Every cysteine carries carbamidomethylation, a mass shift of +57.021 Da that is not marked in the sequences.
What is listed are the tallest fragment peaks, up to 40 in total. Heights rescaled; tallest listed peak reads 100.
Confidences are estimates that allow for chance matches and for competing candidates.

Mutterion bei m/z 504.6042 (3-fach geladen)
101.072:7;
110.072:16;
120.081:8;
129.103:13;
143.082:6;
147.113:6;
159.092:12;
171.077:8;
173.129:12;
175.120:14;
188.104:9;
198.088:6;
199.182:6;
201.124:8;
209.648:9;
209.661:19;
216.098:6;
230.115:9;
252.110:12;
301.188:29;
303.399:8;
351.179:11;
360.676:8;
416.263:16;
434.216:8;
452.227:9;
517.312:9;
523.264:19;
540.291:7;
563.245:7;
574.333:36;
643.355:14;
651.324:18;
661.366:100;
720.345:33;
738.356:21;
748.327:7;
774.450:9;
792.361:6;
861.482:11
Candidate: HNVTAQSISGTGALR
Confidence in the match: 0.99
Modifications: none; Chemical formula: C62H106N22O22; Mass error: +3.7 ppm; Share of listed intensity explained: 74%; Backbone bonds with an ion: 11 of 14; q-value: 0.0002
Assignments:
m/z 175.120: y1
m/z 416.263: y4
m/z 517.312: y5
m/z 574.333: y6
m/z 661.366: y7
m/z 774.450: y8
m/z 861.482: y9
m/z 252.110: b2
m/z 351.179: b3
m/z 452.227: b4
m/z 523.264: b5
m/z 651.324: b6
m/z 738.356: b7
m/z 643.355: y7-H2O
m/z 434.216: b4-H2O
m/z 720.345: b7-H2O
m/z 360.676: b7-H2O^2
m/z 173.129: int(VT-CO)
m/z 188.104: int(QS-CO)
m/z 198.088: int(QS-H2O)
m/z 201.124: int(VT)
m/z 216.098: int(QS)
m/z 230.115: int(TGA)
m/z 101.072: immonium Q
m/z 110.072: immonium H

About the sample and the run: Origin (species): Drosophila melanogaster. The protease used was trypsin. Fragmentation method: HCD.